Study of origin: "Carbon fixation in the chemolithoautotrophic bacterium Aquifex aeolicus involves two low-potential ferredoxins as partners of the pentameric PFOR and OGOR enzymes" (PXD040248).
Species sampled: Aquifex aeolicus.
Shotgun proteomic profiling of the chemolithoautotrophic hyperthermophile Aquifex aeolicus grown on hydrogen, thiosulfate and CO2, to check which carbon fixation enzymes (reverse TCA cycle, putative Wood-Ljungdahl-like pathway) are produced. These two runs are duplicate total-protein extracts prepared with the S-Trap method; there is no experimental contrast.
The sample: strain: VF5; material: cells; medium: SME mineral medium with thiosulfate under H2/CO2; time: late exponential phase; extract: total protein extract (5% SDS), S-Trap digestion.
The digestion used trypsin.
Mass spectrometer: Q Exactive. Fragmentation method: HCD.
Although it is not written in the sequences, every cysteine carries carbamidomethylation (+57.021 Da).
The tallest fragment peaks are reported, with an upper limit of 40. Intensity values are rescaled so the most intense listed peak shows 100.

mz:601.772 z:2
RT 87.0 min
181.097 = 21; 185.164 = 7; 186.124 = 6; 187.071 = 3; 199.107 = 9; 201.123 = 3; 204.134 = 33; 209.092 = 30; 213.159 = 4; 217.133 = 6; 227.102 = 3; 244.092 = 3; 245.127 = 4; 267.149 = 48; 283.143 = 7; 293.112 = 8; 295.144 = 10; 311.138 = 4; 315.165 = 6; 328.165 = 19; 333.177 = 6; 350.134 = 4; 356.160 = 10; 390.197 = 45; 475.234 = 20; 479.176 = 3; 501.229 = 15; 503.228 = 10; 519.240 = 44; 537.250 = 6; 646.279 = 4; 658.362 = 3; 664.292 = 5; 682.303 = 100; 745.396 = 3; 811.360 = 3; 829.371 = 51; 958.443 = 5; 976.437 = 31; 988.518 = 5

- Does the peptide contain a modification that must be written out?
  No, nothing to report.

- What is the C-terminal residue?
  Residue: lysine (K).

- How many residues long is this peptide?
  10 residues long.

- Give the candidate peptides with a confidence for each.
  EPFFYEGEGK
How sure: high
Also possible: nothing close

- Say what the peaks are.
  682.303 -> y6; 829.371 -> y7; 267.149 -> int(FF-CO); 390.197 -> y4; 519.240 -> y5; 204.134 -> y2; 976.437 -> y8; 209.092 -> b2-H2O; 501.229 -> y5-H2O; 356.160 -> b3-H2O; 295.144 -> int(FF); 503.228 -> b4-H2O; 199.107 -> a2; 293.112 -> int(YE); 283.143 -> int(FY-CO); 186.124 -> y2-H2O; 333.177 -> y3; 537.250 -> y9++; 315.165 -> y3-H2O; 217.133 -> int(PF-CO); 664.292 -> y6-H2O; 311.138 -> int(FY); 350.134 -> int(YEG); 245.127 -> int(PF); 479.176 -> int(YEGE); 227.102 -> b2; 187.071 -> int(EG); 811.360 -> y7-H2O; 244.092 -> int(GEG)

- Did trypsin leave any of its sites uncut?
  None were missed.